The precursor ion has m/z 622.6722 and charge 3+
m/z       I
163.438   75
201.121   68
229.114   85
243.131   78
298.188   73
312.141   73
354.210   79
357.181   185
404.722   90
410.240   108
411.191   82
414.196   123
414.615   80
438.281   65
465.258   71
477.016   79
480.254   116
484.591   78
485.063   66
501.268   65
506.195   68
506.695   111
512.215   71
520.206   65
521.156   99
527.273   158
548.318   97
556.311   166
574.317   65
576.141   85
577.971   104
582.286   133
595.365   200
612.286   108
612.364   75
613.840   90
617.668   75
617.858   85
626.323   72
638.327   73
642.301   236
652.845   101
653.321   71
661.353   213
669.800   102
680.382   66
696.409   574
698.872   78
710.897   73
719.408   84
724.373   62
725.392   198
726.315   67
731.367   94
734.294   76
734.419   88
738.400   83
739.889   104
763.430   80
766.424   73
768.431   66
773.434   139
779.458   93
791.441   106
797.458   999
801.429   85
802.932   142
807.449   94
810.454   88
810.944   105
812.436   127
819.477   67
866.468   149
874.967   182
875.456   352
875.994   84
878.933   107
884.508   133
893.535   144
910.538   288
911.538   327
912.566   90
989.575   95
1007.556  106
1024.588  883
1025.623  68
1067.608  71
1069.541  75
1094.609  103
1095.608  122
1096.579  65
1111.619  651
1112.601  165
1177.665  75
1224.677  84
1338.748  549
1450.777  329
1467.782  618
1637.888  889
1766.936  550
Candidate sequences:
  VEGLENLSNLTTLH(cam)LR, probability 70%
Fragment ions:
- y4, 595.37
- y4^2, 298.19
- y5, 696.41
- y6, 797.46
- y7, 910.54
- y8, 1024.59
- y9, 1111.62
- y9^2, 556.31
- y10, 1224.68
- y11, 1338.75
- y12, 1467.78
- y14, 1637.89
- y15, 1766.94
- b2, 229.11
- b6, 642.30
- b10, 1069.54
- y3-NH3, 465.26
- y6-H2O, 779.46
- y8-NH3, 1007.56
- y9-NH3, 1094.61
- y11-NH3^2, 661.35
- y12-NH3, 1450.78
- y12-H2O^2, 725.39
- y14-H2O^2, 810.45
- y14-NH3^2, 810.94
- y15-H2O^2, 874.97
- y15-NH3^2, 875.46
- a2, 201.12
- internal LE, 243.13
- internal GLEN, 414.20
- y7 iso1, 911.54
- y9-NH3 iso1, 1095.61

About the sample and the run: In terms of species, the sample is from Mus musculus. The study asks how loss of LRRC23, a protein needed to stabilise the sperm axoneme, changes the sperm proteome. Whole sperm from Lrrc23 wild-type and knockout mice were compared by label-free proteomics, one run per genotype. Experimental condition: material: sperm; genotype: wild type; extract: urea lysate, trypsin digest. Digestion enzyme: trypsin. Spectra from timsTOF Pro.